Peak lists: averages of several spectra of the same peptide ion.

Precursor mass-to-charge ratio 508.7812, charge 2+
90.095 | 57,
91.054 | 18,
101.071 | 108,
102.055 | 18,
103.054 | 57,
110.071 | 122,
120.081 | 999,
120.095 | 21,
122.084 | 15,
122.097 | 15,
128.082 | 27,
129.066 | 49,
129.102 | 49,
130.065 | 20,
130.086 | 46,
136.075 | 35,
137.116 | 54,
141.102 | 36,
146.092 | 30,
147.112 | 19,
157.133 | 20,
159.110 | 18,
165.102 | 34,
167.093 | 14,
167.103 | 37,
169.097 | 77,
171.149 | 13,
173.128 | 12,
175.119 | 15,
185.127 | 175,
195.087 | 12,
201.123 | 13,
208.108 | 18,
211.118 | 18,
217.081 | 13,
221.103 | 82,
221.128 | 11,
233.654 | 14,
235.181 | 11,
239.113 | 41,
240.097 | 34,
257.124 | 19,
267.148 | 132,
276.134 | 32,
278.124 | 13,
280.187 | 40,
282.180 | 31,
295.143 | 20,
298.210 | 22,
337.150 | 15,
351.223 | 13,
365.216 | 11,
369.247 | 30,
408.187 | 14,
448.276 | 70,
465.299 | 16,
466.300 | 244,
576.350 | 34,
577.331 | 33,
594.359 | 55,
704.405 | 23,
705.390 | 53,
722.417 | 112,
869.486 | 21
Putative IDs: {"FFQQPALR[Label:13C(6)15N(4)]": "99%"}
Modified residues: a heavy SILAC label on R8
Formula: C42[13C]6H71N9[15N]4O11
Explained intensity: 63%
Cleavages seen: 7 of 7
Protein: Galactokinase (galK, P0A6T3)
Location: 236-243
Species: Escherichia coli
Interpreted peaks: 185.127: y1; 298.210: y2; 369.247: y3; 466.300: y4; 233.654: y4 2+; 594.359: y5; 722.417: y6; 869.486: y7; 295.143: b2; 577.331: y5-NH3; 705.390: y6-NH3; 267.148: a2; 141.102: PA-CO internal; 169.097: PA internal; 257.124: QQ internal; 276.134: FQ internal; 282.180: PAL internal; 101.071: immonium Q; 120.081: immonium F

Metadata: Sample species: Escherichia coli. Note that fragmentation was by HCD.